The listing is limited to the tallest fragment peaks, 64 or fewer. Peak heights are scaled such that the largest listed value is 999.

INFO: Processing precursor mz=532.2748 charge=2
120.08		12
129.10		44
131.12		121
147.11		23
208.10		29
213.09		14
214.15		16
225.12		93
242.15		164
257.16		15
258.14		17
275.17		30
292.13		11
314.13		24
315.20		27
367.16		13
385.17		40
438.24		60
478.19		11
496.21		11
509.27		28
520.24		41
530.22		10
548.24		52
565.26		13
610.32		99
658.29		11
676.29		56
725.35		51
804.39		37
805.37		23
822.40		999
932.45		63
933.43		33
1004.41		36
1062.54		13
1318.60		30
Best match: IQPDTAYQK 0.99
PTMs: none
Chemical formula: C47H74N12O16
Monoisotopic mass: 1062.5346 Da
Precursor mass error: +0.4 ppm
Share of listed intensity explained: 84%
Backbone bonds with an ion: 7 of 8
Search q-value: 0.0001
Peak assignments:
120.08		12 (unknown)
129.10		44 (y1-H2O)
131.12		121 (unknown)
147.11		23 (y1)
208.10		29 (unknown)
213.09		14 (int(PD))
214.15		16 (a2)
225.12		93 (b2-NH3)
242.15		164 (b2)
257.16		15 (y2-H2O)
258.14		17 (y2-NH3)
275.17		30 (y2)
292.13		11 (int(YQ))
314.13		24 (int(PDT))
315.20		27 (unknown)
367.16		13 (unknown)
385.17		40 (int(PDTA))
438.24		60 (y3)
478.19		11 (unknown)
496.21		11 (unknown)
509.27		28 (y4)
520.24		41 (unknown)
530.22		10 (unknown)
548.24		52 (int(PDTAY))
565.26		13 (unknown)
610.32		99 (y5)
658.29		11 (unknown)
676.29		56 (int(PDTAYQ))
725.35		51 (y6)
804.39		37 (y7-H2O)
805.37		23 (y7-NH3)
822.40		999 (y7)
932.45		63 (y8-H2O)
933.43		33 (y8-NH3)
1004.41		36 (unknown)
1062.54		13 (unknown)
1318.60		30 (unknown)

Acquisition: The study's record names Spodoptera frugiperda and Trichoplusia ni. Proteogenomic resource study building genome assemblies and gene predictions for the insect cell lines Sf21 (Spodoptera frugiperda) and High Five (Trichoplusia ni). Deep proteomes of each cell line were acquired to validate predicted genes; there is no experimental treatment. Proteins were digested with trypsin. Fragments with a clear isotope pattern were recalculated as singly charged ions.